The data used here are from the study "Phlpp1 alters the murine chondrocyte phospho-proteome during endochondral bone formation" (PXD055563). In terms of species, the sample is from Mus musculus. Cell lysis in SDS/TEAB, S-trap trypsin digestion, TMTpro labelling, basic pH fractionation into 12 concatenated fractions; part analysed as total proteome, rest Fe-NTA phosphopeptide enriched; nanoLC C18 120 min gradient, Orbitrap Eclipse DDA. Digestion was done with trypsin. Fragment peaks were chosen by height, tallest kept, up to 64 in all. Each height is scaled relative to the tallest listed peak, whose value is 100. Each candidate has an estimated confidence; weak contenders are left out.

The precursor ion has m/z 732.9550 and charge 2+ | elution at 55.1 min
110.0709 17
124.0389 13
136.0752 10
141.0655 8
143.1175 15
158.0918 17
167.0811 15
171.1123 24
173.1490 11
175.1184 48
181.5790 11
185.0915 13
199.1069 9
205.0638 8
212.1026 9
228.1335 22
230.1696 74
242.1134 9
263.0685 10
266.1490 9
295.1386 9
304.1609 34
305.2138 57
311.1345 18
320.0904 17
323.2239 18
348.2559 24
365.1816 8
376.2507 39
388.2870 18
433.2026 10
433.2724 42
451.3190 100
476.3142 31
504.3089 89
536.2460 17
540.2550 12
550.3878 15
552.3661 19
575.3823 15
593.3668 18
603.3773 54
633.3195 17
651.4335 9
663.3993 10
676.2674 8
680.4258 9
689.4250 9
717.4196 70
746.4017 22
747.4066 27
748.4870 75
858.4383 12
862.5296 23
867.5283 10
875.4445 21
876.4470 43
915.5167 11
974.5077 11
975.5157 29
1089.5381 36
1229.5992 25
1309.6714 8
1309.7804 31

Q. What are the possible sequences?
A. (tmtpro)-AGAVNPTVK(tmtpro) (prob. 99%)

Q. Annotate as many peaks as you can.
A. {"451.3190": "y1", "550.3878": "y2", "651.4335": "y3", "748.4870": "y4", "862.5296": "y5", "376.2507": "b1", "433.2724": "b2", "504.3089": "b3", "603.3773": "b4", "717.4196": "b5", "915.5167": "b7", "348.2559": "a1", "476.3142": "a3", "575.3823": "a4", "689.4250": "a5", "228.1335": "internal-GAV", "305.2138": "intact tag"}

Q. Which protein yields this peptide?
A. Dipeptidyl peptidase 4 (Dpp4, P28843), residues 253 to 261.